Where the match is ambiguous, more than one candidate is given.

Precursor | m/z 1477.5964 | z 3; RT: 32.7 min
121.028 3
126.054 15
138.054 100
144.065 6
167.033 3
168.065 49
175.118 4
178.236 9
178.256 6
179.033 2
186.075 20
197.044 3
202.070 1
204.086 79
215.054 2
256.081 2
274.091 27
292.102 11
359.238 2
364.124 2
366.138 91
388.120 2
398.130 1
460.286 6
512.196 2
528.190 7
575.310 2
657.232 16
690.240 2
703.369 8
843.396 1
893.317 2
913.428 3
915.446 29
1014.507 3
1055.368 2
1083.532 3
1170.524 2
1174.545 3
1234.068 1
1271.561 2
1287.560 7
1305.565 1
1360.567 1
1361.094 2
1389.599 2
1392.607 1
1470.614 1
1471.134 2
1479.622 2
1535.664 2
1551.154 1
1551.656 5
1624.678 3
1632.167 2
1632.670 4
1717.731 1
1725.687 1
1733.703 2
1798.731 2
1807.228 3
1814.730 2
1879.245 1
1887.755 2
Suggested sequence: unidentified
Neutral mass: 4429.767 Da

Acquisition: In terms of species, the sample is from Homo sapiens. Sample details: material: blood plasma, purified IgG; clinical group: prostate carcinoma; extract: HILIC N-glycopeptide enrichment. The digest was prepared with trypsin. Which instrument and fragmentation? Orbitrap Fusion Lumos and HCD.